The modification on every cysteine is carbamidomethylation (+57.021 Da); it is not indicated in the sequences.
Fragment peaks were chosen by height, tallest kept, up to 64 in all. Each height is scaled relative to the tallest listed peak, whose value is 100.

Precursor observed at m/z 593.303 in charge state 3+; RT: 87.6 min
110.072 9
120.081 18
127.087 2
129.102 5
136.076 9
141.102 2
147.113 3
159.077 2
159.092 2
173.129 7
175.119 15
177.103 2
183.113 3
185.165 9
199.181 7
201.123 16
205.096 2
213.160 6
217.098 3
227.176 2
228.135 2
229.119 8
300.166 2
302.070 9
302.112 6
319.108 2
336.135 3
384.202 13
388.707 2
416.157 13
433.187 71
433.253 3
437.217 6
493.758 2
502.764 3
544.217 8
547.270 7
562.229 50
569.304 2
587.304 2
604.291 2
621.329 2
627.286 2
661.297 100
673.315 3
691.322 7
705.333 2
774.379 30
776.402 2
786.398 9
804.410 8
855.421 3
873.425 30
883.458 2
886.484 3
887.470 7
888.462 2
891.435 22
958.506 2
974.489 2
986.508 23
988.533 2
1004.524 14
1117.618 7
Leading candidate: VFHYGSISLIVEPCR(+0.98) (prob. 70%)
What each peak is:
661.297  y5
433.187  y3
562.229  y4
873.425  b8-H2O
774.379  y6
986.508  b9-H2O
891.435  b8
120.081  imm F
201.123  int(SI)
1004.524  b9
384.202  b3
416.157  y3-NH3
786.398  b7-H2O
185.165  int(IV-CO)
136.076  imm Y
110.072  imm H
229.119  int(VE)
544.217  y4-H2O
804.410  b7
887.470  y7
547.270  b4
691.322  b6
1117.618  b10
173.129  int(SI-CO)
199.181  int(LI-CO)
213.160  int(IV)
437.217  b8-H2O++
673.315  b6-H2O
336.135  y2
217.098  y3++
183.113  int(SI-H2O)
502.764  b9++
604.291  b5
587.304  parent-H2O+++
493.758  b9-H2O++
227.176  int(LI)
974.489  y8
319.108  y2-NH3
159.077  y1-NH3

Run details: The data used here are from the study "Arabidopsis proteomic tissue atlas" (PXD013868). The sample was obtained from Arabidopsis thaliana. Protein digestion was performed with trypsin. Instrument used: Q Exactive HF. Fragmentation used: HCD.